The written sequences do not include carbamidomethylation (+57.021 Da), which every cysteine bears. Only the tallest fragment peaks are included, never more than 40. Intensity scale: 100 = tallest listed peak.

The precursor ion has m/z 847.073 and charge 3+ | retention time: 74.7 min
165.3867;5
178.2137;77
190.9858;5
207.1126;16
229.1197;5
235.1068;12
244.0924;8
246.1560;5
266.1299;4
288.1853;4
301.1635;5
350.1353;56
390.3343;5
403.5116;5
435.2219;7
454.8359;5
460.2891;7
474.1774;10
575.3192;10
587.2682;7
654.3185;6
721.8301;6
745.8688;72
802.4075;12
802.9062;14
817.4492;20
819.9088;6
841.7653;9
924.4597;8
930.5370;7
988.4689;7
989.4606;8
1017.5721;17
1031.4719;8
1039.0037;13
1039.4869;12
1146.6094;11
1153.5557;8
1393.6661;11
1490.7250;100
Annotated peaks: 246.1560 -> y2, 460.2891 -> y4, 575.3192 -> y5, 817.4492 -> y6, 930.5370 -> y7, 1017.5721 -> y8, 1146.6094 -> y9, 1393.6661 -> y11, 1490.7250 -> y12, 745.8688 -> y12++, 802.4075 -> y13++, 988.4689 -> y16++, 1039.0037 -> y17++, 235.1068 -> b2, 350.1353 -> b3, 1031.4719 -> b9-H2O, 207.1126 -> a2, 229.1197 -> internal-DL, 244.0924 -> internal-DQ, 802.9062 -> y13++ M+1
What it could be:
1) YADLTEDQLPSCESLK(gg)DTIAR: secure
Modified residues: a diglycine remnant of ubiquitin on K16
Explained intensity: 67%
Backbone bonds with an ion: 14 of 20
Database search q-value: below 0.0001
Protein: Phosphoglycerate mutase 1 (PGAM1, P18669)
Precursor neutral mass: 2538.197 Da
Order not shown by the fragments: Y1-A2, E6-Q8, S11-C12, T18-I19, A20-R21

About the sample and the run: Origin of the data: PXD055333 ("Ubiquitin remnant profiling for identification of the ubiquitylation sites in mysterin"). Organism(s): Homo sapiens. Sample details: strain: HEK293T; material: cells; extract: K-ε-GG ubiquitin remnant peptide enrichment. Proteins were subjected to digestion with trypsin. Acquisition: HCD on Orbitrap Fusion Lumos.